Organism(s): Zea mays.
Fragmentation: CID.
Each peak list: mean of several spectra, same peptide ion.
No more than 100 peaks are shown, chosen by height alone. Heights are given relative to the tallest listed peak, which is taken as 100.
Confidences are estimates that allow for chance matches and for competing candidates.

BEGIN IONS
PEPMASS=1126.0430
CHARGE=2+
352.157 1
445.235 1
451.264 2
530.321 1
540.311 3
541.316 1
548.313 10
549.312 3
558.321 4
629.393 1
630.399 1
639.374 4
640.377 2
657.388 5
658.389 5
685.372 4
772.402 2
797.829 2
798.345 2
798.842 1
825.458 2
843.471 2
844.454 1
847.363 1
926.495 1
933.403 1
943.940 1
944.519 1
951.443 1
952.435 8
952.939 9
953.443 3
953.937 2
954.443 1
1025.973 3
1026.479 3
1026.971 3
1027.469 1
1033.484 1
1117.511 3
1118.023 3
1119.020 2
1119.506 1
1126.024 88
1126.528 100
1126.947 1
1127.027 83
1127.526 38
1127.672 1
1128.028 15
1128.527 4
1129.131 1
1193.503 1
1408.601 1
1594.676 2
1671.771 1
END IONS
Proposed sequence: VTFPLVWTNTC(+57.02)C(+57.02)SHPLYR
Confidence: 98%
Modifications: carbamidomethylation on C11 and carbamidomethylation on C12
Chemical formula: C102H151N27O27S2
Calculated monoisotopic mass: 2250.0714 Da
Matched intensity: 93%
Backbone bonds with an ion: 12 of 17
Identified fragments: 445.235 -> b4+; 451.264 -> y3+; 530.321 -> a5+; 540.311 -> b5-H2O+; 541.316 -> b5-H2O+ isotope; 548.313 -> y4+; 549.312 -> y4+ isotope; 558.321 -> b5+; 629.393 -> a6+; 630.399 -> a6+ isotope; 639.374 -> b6-H2O+; 640.377 -> b6-H2O+ isotope; 657.388 -> b6+; 658.389 -> b6+ isotope; 685.372 -> y5+; 772.402 -> y6+; 797.829 -> y12++; 798.345 -> y12++ isotope; 798.842 -> y12++ 2nd isotope; 825.458 -> b7-H2O+; 843.471 -> b7+; 847.363 -> y13++; 926.495 -> b8-H2O+; 943.940 -> y15-NH3++; 944.519 -> b8+; 952.435 -> y15++; 952.939 -> y15++ isotope; 953.443 -> y15++ 2nd isotope; 953.937 -> y15++ 3rd isotope; 1025.973 -> y16++; 1026.479 -> y16++ isotope; 1026.971 -> y16++ 2nd isotope; 1027.469 -> y16++ 3rd isotope; 1117.511 -> p-NH3++; 1118.023 -> p-NH3++ isotope; 1126.024 -> p++; 1126.528 -> p++ isotope; 1127.027 -> p++ 2nd isotope; 1127.526 -> p++ 3rd isotope; 1193.503 -> y9+; 1408.601 -> y11+; 1594.676 -> y12+